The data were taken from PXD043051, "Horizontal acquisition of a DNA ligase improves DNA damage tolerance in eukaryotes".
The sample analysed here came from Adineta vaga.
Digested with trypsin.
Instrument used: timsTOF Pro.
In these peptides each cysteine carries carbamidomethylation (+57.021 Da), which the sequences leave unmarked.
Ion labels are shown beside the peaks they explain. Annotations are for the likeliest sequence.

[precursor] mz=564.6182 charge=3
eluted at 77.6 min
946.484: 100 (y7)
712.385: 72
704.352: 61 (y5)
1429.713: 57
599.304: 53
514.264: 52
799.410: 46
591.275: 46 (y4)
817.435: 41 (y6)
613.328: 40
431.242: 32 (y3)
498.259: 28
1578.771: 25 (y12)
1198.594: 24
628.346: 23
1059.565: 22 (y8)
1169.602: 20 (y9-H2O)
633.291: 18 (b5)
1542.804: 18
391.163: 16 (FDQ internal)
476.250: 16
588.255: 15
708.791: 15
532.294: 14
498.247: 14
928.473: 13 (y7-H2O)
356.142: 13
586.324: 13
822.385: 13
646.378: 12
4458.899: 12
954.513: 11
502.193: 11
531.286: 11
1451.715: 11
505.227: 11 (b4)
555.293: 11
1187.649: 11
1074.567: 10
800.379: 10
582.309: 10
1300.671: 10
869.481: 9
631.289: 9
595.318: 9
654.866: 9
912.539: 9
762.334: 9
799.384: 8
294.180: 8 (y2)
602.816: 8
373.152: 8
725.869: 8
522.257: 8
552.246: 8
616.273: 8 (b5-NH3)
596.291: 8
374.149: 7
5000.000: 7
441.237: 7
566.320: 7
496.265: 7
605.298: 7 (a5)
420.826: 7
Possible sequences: {"LEFDQIEILCHFK": "99%"}
PTMs: only the fixed ones
Chemical formula: C78H118N18O22S
Calculated mass: 1690.8389 Da
Error: -3.6 ppm
Matched intensity: 35%
Backbone bonds with an ion: 9 of 12
Observed mass: 1690.833 Da
Order not fixed by the main ion series: E2-D4, F12-K13